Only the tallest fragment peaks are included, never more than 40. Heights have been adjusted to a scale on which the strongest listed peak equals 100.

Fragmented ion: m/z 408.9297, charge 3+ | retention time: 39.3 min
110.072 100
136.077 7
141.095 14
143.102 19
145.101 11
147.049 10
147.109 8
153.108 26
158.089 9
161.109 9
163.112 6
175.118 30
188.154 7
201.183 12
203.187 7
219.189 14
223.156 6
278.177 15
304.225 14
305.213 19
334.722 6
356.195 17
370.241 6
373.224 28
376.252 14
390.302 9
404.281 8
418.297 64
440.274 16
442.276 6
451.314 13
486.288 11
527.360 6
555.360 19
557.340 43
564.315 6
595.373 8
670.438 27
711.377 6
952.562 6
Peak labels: 110.072 -> imm H, 175.118 -> y1, 278.177 -> b2 2+, 305.213 -> tag ion, 334.722 -> b3 2+, 356.195 -> y3-NH3, 370.241 -> b4 2+, 373.224 -> y3, 390.302 -> a1, 418.297 -> b1, 527.360 -> a2, 555.360 -> b2, 557.340 -> y5
Possible peptides:
* [iTRAQ8plex]-LHLAIPTR [high]
Modifications: an iTRAQ 8-plex tag on the N-terminus
Formula: C49[13C]7H97N16[15N]O13
Monoisotopic mass: 1223.7657 Da
Mass error: +1.3 ppm
Explained intensity: 55%
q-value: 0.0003
Protein: GTP-binding protein 4 (GTPBP4, Q9BZE4)
Organism: Homo sapiens
Observed mass: 1223.767 Da
Stretches of unproven order: P6-T7

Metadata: Organism of origin: Homo sapiens. The sample: strain: Calu-3; material: cells. Proteins were digested with trypsin. What were the spectra measured on? TripleTOF 5600.